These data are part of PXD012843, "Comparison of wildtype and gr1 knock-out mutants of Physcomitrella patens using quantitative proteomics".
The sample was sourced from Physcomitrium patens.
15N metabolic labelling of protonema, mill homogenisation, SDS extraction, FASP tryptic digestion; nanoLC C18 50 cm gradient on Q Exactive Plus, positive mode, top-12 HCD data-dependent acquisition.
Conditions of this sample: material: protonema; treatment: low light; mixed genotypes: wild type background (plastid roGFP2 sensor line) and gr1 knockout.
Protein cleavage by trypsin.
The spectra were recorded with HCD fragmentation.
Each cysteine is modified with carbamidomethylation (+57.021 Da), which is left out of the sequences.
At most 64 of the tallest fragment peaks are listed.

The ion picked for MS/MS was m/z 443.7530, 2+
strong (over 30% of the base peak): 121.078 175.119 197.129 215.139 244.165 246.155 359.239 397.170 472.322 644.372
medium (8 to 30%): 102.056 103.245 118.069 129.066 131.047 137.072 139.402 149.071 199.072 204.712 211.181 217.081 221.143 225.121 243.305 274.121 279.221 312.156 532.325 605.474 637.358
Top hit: EIGDLLAR
How sure: confident
Other candidates: none found
Modifications: none
Formula: C38H67N11O13
Cleavages seen: 5 of 7
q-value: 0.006
Residues whose order the peaks leave open: E1-I2, G3-D4
Ion assignments: 644.372 (y6), 215.139 (a2), 359.239 (y3), 472.322 (y4), 246.155 (y2), 175.119 (y1), 397.170 (b4-H2O), 225.121 (b2-H2O), 102.056 (a1)